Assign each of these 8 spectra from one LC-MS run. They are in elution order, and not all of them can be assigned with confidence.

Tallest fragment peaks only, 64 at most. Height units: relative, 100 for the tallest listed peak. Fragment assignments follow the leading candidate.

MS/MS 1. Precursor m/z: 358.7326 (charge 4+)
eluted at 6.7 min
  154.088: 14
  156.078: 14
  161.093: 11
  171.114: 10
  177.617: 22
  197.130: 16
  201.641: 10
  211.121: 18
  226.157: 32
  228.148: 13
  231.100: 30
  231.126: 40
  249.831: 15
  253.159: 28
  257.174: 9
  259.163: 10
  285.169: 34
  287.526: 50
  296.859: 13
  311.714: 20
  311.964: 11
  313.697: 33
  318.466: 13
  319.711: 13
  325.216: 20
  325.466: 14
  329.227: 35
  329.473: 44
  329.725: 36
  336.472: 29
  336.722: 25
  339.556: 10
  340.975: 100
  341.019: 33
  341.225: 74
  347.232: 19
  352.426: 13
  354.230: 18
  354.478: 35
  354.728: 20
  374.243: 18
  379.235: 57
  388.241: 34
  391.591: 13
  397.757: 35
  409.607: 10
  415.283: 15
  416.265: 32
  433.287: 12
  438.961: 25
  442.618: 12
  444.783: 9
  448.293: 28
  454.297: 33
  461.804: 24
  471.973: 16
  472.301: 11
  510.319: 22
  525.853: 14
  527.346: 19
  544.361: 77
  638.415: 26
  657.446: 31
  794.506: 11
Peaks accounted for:
m/z 161.093: y2 +AA
m/z 416.265: y4 +RV
m/z 544.361: y5 +K
m/z 657.446: y6 +L
m/z 329.227: y6^2+
m/z 794.506: y7 +H
m/z 397.757: y7^2+
m/z 461.804: y8^2+ +K
m/z 525.853: y9^2+ +K
m/z 454.297: y12^3+ +RGP
m/z 340.975: y12^4+
m/z 228.148: b2 +AR
m/z 285.169: b3 +G
m/z 510.319: b5 +PK
m/z 638.415: b6 +K
m/z 319.711: b6^2+
m/z 388.241: b7^2+ +H
m/z 259.163: b7^3+
m/z 444.783: b8^2+ +L
m/z 296.859: b8^3+
m/z 339.556: b9^3+ +K
m/z 391.591: b10^3+ +R
m/z 448.293: b12^3+ +VA
m/z 211.121: b2-NH3
m/z 379.235: b7-H2O^2+
m/z 257.174: a3
m/z 354.230: precursor-H2O^4+
m/z 354.478: precursor-NH3^4+
m/z 171.114: internal VA
m/z 226.157: internal PK
m/z 341.225: y12^4+ 13C
m/z 354.728: precursor-NH3^4+ 13C
Peptide candidates: {"ARGPKKHLKRVAA": "very high"}
Mods: none | Intensity explained: 57% | Precursor neutral mass: 1430.901 Da

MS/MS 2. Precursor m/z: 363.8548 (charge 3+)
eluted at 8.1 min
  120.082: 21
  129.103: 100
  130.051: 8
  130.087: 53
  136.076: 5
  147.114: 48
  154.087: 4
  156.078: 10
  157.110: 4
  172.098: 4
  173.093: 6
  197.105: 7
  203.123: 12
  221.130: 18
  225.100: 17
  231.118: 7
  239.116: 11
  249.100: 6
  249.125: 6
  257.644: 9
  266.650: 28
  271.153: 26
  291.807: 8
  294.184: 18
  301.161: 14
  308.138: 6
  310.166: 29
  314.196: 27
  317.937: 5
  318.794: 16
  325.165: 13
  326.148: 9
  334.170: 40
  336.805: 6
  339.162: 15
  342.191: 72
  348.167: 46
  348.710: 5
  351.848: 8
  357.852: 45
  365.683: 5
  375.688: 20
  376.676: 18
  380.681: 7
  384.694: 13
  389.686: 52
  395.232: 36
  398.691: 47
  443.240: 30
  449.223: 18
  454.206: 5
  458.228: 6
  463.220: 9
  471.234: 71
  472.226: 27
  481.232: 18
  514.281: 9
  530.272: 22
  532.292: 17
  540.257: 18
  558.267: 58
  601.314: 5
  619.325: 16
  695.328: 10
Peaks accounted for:
m/z 147.114: y1 +K
m/z 294.184: y2 +F
m/z 395.232: y3 +T
m/z 532.292: y4 +H
m/z 266.650: y4^2+
m/z 619.325: y5 +S
m/z 310.166: y5^2+
m/z 271.153: b3 +RGG
m/z 342.191: b4 +A
m/z 471.234: b5 +E
m/z 558.267: b6 +S
m/z 695.328: b7 +H
m/z 348.167: b7^2+
m/z 398.691: b8^2+ +T
m/z 472.226: b9^2+ +F
m/z 129.103: y1-H2O
m/z 130.087: y1-NH3
m/z 514.281: y4-H2O
m/z 257.644: y4-H2O^2+
m/z 601.314: y5-H2O
m/z 301.161: y5-H2O^2+
m/z 365.683: y6-H2O^2+
m/z 458.228: y9-H2O^2+
m/z 197.105: b2-NH3
m/z 325.165: b4-NH3
m/z 454.206: b5-NH3
m/z 540.257: b6-H2O
m/z 339.162: b7-H2O^2+
m/z 389.686: b8-H2O^2+
m/z 463.220: b9-H2O^2+
m/z 314.196: a4
m/z 443.240: a5
m/z 530.272: a6
m/z 357.852: precursor-H2O^3+
m/z 221.130: internal TF-CO
m/z 225.100: internal SH
m/z 239.116: internal HT
m/z 249.125: internal TF
m/z 308.138: internal SHT-H2O
m/z 326.148: internal SHT
m/z 120.082: immonium F
Peptide candidates: {"RGGAESHTFK": "very high"}
Mods: none | Intensity explained: 81% | Precursor neutral mass: 1088.543 Da

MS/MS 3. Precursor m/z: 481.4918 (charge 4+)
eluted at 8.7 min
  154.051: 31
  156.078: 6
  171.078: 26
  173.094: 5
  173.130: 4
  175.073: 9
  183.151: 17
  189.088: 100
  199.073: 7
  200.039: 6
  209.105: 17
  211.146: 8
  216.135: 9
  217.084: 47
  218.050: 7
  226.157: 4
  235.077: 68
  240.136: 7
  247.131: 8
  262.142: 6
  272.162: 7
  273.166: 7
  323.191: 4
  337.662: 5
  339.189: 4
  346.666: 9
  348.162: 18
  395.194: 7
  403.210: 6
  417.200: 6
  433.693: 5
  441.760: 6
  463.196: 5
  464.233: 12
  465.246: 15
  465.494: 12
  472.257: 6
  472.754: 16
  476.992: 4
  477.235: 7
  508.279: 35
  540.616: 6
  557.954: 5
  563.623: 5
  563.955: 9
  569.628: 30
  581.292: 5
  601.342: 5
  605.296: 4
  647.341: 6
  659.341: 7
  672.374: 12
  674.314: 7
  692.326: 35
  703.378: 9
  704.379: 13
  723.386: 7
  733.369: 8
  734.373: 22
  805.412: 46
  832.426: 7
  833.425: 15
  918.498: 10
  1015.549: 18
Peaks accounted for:
m/z 262.142: y2 +KD
m/z 647.341: y5 +KQE
m/z 734.373: y6 +S
m/z 805.412: y7 +A
m/z 403.210: y7^2+
m/z 918.498: y8 +L
m/z 1015.549: y9 +P
m/z 508.279: y9^2+
m/z 339.189: y9^3+
m/z 659.341: y12^2+ +SSQ
m/z 723.386: y13^2+ +K
m/z 540.616: y15^3+ +SS
m/z 569.628: y16^3+ +S
m/z 217.084: b2 +SE
m/z 199.073: b2-H2O
m/z 189.088: a2
m/z 476.992: precursor-H2O^4+
m/z 477.235: precursor-NH3^4+
m/z 175.073: internal SS
m/z 183.151: internal PL-CO
m/z 211.146: internal PL
m/z 216.135: internal SK
m/z 272.162: internal LAS
Peptide candidates: {"SESSSKSSQPLASKQEKD": "very high"}
Mods: none | Intensity explained: 47% | Precursor neutral mass: 1921.938 Da

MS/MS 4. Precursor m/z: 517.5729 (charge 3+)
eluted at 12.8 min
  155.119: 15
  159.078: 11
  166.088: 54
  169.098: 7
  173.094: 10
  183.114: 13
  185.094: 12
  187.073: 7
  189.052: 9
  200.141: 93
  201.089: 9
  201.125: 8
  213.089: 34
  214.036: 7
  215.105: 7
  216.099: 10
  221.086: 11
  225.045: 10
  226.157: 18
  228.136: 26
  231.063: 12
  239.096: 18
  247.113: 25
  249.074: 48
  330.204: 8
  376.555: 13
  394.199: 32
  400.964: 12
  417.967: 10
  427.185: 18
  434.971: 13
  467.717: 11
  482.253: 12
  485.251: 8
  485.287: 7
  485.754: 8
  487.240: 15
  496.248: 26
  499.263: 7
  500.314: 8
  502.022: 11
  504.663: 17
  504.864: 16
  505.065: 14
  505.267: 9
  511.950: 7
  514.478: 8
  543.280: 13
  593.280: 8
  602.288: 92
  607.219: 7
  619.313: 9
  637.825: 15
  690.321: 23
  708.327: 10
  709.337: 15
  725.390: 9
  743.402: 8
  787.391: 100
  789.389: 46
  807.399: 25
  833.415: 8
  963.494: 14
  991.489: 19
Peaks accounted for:
m/z 249.074: y2 +DD
m/z 833.415: b8
m/z 991.489: b10 +SA
m/z 496.248: b10^2+
m/z 602.288: b12^2+ +PD
m/z 709.337: b14^2+ +VD
m/z 231.063: y2-H2O
m/z 487.240: b10-H2O^2+
m/z 593.280: b12-H2O^2+
m/z 963.494: a10
m/z 427.185: internal PDVD
Peptide candidates: {"SRTDKSSASAPDVDD": "high"}
Mods: none | Intensity explained: 23% | Precursor neutral mass: 1549.697 Da

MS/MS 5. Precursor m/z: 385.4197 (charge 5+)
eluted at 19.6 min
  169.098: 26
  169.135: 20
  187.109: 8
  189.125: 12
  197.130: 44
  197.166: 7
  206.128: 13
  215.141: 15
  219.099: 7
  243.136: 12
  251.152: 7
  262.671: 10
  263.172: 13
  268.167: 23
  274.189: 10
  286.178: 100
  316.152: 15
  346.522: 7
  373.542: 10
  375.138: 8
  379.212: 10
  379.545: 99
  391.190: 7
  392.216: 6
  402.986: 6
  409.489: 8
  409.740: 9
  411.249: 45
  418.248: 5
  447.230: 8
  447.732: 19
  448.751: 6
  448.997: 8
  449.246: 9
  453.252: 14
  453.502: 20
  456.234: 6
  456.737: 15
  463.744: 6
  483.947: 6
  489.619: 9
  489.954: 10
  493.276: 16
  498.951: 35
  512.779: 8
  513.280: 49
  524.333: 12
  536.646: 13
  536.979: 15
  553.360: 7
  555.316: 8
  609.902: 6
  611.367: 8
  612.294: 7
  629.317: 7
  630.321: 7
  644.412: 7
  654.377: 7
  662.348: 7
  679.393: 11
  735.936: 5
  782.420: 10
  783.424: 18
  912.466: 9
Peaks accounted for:
m/z 219.099: y2 +AE
m/z 316.152: y3 +P
m/z 735.936: b12^2+
m/z 536.646: b13^3+ +H
m/z 536.979: b13^3+ 13C
Peptide candidates: {"IQRTPKIQVYSRHPAE": "low"}
Precursor neutral mass: 1922.062 Da

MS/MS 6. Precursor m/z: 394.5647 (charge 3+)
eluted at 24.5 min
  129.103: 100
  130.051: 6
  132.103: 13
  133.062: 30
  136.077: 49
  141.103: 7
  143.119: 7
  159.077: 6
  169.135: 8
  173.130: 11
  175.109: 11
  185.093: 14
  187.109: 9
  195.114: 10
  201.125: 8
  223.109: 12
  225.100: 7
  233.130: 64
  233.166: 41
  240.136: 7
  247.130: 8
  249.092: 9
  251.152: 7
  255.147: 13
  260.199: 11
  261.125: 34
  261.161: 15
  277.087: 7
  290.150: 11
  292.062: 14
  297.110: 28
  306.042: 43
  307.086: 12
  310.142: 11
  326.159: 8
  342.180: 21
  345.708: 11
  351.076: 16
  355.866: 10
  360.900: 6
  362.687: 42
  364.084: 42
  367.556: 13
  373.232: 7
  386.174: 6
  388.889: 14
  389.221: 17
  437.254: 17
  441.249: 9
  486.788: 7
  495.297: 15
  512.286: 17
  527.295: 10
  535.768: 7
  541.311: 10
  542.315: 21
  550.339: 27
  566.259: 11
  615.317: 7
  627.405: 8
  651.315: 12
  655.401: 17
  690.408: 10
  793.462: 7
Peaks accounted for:
m/z 437.254: y3 +RYV
m/z 550.339: y4 +L
m/z 793.462: y6 +DK
m/z 527.295: y8^2+ +M[+15.9949]L
m/z 389.221: b3 +KM[+15.9949]L
m/z 195.114: b3^2+
m/z 495.297: y8-CH4SO^2+
m/z 615.317: b5-NH3
m/z 373.232: precursor-CH4SO^3+
m/z 388.889: precursor-NH3^3+
m/z 136.077: immonium Y
Peptide candidates: {"KM[+15.9949]LDKLRYV": "high"}
Mods: oxidation on M2 | Intensity explained: 17% | Precursor neutral mass: 1180.672 Da

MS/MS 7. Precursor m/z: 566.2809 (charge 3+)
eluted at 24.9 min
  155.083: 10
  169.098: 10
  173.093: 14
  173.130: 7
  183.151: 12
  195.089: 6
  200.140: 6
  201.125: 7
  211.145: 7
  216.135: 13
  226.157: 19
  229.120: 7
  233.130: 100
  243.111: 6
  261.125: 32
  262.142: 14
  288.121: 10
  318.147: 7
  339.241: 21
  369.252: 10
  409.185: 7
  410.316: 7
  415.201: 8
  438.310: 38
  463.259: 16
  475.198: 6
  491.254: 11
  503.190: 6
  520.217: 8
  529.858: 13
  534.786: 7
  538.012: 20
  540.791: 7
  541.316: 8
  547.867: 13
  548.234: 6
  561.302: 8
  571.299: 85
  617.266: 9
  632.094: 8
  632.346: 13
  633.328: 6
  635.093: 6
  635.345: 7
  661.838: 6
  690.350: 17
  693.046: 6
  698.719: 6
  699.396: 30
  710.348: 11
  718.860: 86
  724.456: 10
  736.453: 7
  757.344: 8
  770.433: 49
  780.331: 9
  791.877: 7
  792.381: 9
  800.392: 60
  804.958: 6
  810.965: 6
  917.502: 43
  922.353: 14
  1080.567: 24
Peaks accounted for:
m/z 571.299: y5
m/z 699.396: y6 +K
m/z 770.433: y7 +A
m/z 917.502: y8 +F
m/z 1080.567: y9 +Y
m/z 540.791: y9^2+
m/z 633.328: y11^2+ +GQ
m/z 661.838: y12^2+ +G
m/z 718.860: y14^2+ +GG
m/z 800.392: y15^2+ +Y
m/z 261.125: b2 +PY
m/z 318.147: b3 +G
m/z 780.331: b8
m/z 690.350: b13^2+
m/z 710.348: y14-NH3^2+
m/z 791.877: y15-NH3^2+
m/z 243.111: b2-H2O
m/z 233.130: a2
m/z 200.140: internal AK
m/z 226.157: internal KP
m/z 792.381: y15-NH3^2+ 13C
Peptide candidates: {"PYGGGGQYFAKPRNQG": "very high"}
Mods: none | Intensity explained: 59% | Precursor neutral mass: 1695.821 Da

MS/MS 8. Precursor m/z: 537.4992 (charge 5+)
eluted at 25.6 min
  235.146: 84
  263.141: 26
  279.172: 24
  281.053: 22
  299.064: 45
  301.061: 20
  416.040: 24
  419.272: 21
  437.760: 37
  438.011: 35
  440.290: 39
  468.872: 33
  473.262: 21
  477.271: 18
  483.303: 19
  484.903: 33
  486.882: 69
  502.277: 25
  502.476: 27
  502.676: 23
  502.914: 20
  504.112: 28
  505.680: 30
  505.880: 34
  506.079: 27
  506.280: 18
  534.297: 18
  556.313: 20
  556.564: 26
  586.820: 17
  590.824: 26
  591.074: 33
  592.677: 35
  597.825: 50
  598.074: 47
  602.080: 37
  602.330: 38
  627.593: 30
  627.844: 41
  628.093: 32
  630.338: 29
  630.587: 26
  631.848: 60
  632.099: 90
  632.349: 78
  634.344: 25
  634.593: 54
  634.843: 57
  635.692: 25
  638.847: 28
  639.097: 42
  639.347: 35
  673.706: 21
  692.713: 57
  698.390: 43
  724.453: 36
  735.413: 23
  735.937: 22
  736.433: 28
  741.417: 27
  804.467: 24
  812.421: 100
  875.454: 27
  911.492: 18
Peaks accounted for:
m/z 279.172: y2 +FL
m/z 724.453: b6
m/z 419.272: b7^2+ +I
m/z 483.303: b8^2+ +Q
m/z 735.937: b12^2+
m/z 804.467: b13^2+ +H
m/z 592.677: b15^3+ +PA
m/z 635.692: b16^3+ +E
m/z 673.706: b17^3+ +N
m/z 692.713: b18^3+ +G
m/z 735.413: b19^3+ +K
m/z 736.433: b12^2+ 13C
Peptide candidates: {"IQRTPKIQVYSRHPAENGKSNFL": "high"}
Mods: none | Intensity explained: 15% | Precursor neutral mass: 2682.460 Da

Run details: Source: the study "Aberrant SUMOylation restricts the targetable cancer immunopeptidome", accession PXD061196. Sampled organism(s): Homo sapiens. Experimental condition: strain: Karpas-1106P; material: cells (cell line); health: primary mediastinal large B-cell lymphoma; extract: HLA class-I bound peptides (W6/32 immunopurification). Was there a digestion step? No, the peptides were measured without protease treatment. The measurements used Q Exactive as the mass spectrometer and HCD for fragmentation.